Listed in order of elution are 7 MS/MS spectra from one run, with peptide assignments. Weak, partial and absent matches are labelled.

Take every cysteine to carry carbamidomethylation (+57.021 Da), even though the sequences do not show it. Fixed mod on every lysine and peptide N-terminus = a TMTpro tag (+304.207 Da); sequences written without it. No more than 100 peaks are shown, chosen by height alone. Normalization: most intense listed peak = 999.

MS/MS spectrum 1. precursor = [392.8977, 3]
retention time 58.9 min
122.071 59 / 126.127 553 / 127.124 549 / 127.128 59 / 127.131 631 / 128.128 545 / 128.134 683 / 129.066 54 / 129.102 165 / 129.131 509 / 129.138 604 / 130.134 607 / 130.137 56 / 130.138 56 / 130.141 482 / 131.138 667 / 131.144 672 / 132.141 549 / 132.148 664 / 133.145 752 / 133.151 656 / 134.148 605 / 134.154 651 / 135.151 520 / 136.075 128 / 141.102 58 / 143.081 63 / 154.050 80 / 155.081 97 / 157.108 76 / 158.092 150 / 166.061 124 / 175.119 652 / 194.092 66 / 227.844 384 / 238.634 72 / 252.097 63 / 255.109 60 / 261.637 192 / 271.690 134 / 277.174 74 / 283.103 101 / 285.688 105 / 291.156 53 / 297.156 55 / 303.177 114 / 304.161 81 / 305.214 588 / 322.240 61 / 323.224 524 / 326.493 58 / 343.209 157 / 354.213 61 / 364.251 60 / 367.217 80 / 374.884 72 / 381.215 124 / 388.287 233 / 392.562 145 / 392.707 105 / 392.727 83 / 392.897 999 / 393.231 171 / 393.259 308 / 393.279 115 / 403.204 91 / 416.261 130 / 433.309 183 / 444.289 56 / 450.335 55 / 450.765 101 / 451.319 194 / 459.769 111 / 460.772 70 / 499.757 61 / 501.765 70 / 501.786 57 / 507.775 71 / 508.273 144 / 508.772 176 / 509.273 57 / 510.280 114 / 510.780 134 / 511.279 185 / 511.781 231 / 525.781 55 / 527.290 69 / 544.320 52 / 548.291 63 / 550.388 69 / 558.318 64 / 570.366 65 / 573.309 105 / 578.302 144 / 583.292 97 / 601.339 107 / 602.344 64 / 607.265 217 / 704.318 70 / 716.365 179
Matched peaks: 175.119 -> y1, 303.177 -> y2, 416.261 -> y3, 544.320 -> y4, 601.339 -> y5, 716.365 -> y6, 381.215 -> b4^2, 501.786 -> b6^2, 157.108 -> y1-18, 158.092 -> y1-17, 527.290 -> y4-17, 392.897 -> parent^3, 305.214 -> cleaved tag, 126.127 -> reporter, 127.124 -> reporter, 127.128 -> reporter, 127.131 -> reporter, 128.128 -> reporter, 128.134 -> reporter, 129.131 -> reporter, 129.138 -> reporter, 130.134 -> reporter, 130.137 -> reporter, 130.138 -> reporter, 130.141 -> reporter, 131.138 -> reporter, 131.144 -> reporter, 132.141 -> reporter, 132.148 -> reporter, 133.145 -> reporter, 133.151 -> reporter, 134.148 -> reporter, 134.154 -> reporter, 135.151 -> reporter, 393.231 -> parent^3 M+1, 602.344 -> y5 M+1
Sequences that fit:
1. RDGQLQR [0.98]
Mass error: +1.5 ppm
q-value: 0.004

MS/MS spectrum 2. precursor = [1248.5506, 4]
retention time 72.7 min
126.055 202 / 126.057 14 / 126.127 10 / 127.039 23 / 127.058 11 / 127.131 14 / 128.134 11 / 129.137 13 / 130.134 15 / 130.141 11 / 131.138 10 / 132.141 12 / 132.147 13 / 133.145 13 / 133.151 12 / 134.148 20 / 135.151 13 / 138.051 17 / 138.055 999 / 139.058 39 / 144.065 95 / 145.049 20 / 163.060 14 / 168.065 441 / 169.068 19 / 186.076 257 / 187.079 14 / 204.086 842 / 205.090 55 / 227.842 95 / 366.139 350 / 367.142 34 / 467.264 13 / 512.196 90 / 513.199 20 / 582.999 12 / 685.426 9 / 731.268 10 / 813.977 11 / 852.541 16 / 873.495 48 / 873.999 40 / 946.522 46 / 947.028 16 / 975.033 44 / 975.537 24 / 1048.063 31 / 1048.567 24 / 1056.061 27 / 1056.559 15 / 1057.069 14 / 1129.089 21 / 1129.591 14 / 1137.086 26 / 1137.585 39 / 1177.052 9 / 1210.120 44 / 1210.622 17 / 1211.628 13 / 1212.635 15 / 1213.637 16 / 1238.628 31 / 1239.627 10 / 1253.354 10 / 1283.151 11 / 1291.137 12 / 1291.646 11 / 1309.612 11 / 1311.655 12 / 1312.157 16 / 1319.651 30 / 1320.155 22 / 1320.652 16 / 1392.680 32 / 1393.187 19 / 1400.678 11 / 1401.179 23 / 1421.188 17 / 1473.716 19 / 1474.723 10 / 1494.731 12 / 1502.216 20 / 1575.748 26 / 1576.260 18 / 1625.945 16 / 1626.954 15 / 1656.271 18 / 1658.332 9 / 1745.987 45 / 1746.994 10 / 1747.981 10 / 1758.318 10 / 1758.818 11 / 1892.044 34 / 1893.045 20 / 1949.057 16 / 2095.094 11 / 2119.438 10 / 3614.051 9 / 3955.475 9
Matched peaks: nothing assigned
Sequences that fit: no reliable match

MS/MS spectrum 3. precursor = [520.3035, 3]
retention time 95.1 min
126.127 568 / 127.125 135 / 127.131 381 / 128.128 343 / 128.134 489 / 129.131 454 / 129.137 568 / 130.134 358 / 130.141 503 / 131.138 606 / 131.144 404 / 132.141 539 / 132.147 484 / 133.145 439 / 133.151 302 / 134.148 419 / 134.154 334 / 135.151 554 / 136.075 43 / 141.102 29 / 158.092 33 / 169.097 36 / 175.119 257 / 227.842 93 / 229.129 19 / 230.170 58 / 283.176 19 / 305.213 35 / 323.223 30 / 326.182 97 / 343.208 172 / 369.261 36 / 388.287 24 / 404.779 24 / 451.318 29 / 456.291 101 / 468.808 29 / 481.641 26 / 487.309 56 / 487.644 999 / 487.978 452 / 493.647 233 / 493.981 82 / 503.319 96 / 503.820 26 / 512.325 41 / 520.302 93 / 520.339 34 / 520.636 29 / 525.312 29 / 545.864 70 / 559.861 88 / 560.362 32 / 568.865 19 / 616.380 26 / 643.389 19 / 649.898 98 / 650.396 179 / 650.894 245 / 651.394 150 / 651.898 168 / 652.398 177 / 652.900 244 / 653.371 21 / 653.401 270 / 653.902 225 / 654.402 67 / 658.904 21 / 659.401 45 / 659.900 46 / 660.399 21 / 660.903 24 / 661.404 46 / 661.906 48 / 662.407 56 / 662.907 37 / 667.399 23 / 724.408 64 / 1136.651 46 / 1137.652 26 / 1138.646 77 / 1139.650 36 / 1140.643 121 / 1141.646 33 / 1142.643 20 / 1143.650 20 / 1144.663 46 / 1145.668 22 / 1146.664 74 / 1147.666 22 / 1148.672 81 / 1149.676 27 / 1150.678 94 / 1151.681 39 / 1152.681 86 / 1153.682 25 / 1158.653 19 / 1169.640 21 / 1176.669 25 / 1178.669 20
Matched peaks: 175.119 -> y1, 343.208 -> y3, 456.291 -> y4, 369.261 -> b1^2, 404.779 -> b2^2, 468.808 -> b3^2, 158.092 -> y1-17, 229.129 -> y2-17, 326.182 -> y3-17, 525.312 -> y5-98, 653.371 -> y6-98, 724.408 -> y7-98, 503.319 -> b4-98^2, 559.861 -> b5-98^2, 487.644 -> parent-98^3, 520.302 -> parent^3, 305.213 -> cleaved tag, 126.127 -> reporter, 127.125 -> reporter, 127.131 -> reporter, 128.128 -> reporter, 128.134 -> reporter, 129.131 -> reporter, 129.137 -> reporter, 130.134 -> reporter, 130.141 -> reporter, 131.138 -> reporter, 131.144 -> reporter, 132.141 -> reporter, 132.147 -> reporter, 133.145 -> reporter, 133.151 -> reporter, 134.148 -> reporter, 134.154 -> reporter, 135.151 -> reporter, 487.978 -> parent-98^3 M+1, 503.820 -> b4-98^2 M+1, 520.636 -> parent^3 M+1, 560.362 -> b5-98^2 M+1
Sequences that fit:
1. KAQS(+79.97)IPAR [0.99]
Mass error: -0.2 ppm
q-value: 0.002

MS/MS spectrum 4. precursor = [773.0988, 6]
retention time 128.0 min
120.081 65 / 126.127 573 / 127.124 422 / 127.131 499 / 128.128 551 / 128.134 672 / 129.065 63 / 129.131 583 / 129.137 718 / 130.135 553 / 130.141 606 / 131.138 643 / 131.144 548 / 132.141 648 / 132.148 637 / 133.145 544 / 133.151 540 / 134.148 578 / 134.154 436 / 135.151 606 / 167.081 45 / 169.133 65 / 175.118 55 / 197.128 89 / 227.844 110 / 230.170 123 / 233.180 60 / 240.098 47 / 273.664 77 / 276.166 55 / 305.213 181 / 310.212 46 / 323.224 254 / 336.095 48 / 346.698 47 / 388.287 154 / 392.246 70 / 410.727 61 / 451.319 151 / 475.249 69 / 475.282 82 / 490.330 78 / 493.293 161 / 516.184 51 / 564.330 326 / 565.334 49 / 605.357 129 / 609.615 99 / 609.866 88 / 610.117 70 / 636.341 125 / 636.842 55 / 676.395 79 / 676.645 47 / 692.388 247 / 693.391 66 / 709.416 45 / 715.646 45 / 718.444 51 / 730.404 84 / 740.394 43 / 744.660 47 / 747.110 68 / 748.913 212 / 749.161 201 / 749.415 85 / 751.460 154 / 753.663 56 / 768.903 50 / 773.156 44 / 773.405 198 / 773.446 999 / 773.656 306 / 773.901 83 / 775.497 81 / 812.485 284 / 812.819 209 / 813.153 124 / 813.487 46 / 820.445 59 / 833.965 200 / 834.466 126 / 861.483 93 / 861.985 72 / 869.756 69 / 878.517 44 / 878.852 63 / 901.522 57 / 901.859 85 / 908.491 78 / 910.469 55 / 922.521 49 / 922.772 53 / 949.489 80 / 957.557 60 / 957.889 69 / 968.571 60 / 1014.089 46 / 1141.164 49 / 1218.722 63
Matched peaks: nothing assigned
Sequences that fit: no confident match

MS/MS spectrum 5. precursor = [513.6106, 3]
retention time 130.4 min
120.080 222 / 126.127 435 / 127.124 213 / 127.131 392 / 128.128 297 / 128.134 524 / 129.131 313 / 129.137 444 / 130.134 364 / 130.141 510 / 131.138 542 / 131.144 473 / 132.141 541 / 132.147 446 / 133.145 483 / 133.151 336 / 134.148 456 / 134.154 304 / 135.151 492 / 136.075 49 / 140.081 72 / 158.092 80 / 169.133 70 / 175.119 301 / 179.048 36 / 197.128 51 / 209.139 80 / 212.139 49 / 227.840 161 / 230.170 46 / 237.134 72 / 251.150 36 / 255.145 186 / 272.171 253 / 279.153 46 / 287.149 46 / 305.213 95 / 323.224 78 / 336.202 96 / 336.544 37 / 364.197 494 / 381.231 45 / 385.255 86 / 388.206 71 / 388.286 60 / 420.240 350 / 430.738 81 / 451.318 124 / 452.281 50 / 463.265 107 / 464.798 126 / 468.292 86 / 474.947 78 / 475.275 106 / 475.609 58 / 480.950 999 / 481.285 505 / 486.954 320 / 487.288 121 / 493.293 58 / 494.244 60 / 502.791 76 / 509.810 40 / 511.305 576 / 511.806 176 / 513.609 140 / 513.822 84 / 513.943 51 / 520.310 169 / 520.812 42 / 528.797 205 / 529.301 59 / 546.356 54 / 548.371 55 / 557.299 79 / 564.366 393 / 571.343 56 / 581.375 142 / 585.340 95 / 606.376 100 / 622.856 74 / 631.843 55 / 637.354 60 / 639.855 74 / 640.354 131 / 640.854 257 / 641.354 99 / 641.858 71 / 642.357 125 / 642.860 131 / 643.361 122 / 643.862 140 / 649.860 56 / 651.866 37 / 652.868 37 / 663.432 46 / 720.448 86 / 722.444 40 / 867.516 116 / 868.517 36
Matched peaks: 175.119 -> y1, 272.171 -> y2, 385.255 -> y3, 420.240 -> b1, 557.299 -> b2, 279.153 -> b2^2, 430.738 -> b4^2, 158.092 -> y1-17, 255.145 -> y2-17, 468.292 -> y4-98, 581.375 -> y5-98, 511.305 -> y8-98^2, 528.797 -> b6-98^2, 585.340 -> b7-98^2, 480.950 -> parent-98^3, 513.609 -> parent^3, 120.080 -> immonium F, 305.213 -> cleaved tag, 126.127 -> reporter, 127.124 -> reporter, 127.131 -> reporter, 128.128 -> reporter, 128.134 -> reporter, 129.131 -> reporter, 129.137 -> reporter, 130.134 -> reporter, 130.141 -> reporter, 131.138 -> reporter, 131.144 -> reporter, 132.141 -> reporter, 132.147 -> reporter, 133.145 -> reporter, 133.151 -> reporter, 134.148 -> reporter, 134.154 -> reporter, 135.151 -> reporter, 481.285 -> parent-98^3 M+1, 511.806 -> y8-98^2 M+1, 513.943 -> parent^3 M+1, 529.301 -> b6-98^2 M+1
Sequences that fit:
1. DHFRLT(+79.97)IPR [0.95]
Mass error: +0.6 ppm
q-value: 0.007

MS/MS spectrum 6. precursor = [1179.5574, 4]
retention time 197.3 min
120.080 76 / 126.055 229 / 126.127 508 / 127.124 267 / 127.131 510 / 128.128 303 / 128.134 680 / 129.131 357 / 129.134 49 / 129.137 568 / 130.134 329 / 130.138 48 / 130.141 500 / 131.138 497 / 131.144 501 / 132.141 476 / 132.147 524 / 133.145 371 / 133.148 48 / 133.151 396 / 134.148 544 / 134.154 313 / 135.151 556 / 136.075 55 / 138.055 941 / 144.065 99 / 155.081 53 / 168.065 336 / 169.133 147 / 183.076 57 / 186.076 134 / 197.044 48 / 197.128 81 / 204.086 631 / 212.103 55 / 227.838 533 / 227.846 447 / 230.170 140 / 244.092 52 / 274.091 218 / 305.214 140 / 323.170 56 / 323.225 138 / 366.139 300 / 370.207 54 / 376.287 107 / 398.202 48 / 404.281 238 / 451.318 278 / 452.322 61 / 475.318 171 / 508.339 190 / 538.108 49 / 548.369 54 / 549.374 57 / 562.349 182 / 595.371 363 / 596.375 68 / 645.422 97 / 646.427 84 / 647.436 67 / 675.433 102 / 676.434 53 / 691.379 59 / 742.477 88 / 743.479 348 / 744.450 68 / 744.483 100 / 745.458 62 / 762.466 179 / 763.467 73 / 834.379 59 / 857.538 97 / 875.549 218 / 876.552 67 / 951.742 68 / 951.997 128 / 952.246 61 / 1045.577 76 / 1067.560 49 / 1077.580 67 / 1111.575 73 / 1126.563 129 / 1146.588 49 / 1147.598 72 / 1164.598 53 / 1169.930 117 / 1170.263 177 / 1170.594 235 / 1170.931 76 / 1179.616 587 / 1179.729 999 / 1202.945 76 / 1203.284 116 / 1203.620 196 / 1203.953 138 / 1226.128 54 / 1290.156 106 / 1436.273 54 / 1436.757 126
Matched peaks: nothing assigned
Sequences that fit: unassigned

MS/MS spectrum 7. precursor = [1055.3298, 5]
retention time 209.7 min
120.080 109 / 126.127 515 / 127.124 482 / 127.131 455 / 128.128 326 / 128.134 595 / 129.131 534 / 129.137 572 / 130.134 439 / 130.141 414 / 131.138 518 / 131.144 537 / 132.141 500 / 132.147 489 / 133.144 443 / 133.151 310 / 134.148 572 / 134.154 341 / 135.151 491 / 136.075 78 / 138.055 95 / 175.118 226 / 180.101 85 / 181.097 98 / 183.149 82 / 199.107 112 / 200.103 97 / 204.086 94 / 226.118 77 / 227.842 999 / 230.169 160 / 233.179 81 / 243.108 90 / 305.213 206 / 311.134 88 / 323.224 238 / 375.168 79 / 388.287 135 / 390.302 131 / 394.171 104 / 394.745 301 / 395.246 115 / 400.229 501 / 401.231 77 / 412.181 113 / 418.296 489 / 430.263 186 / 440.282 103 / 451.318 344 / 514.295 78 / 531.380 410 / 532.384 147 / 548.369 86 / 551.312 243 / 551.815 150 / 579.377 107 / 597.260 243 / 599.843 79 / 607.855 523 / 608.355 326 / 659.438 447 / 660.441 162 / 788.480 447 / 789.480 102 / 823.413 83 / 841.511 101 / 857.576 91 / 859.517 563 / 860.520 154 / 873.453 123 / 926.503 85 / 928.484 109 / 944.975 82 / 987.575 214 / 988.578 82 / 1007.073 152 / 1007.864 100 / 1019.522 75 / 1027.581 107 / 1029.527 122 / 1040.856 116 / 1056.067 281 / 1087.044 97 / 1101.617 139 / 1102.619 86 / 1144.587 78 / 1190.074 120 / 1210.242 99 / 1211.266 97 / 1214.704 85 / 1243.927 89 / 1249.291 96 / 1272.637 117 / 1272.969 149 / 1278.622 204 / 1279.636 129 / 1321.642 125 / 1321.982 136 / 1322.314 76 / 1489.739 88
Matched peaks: nothing assigned
Sequences that fit: none found

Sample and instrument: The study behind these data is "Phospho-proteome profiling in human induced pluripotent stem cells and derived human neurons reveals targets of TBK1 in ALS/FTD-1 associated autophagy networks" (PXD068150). Species: Homo sapiens. Recorded for this sample: method: TMTpro 18-plex, Orbitrap HCD MS2. Proteins were proteolysed with trypsin. These are HCD spectra.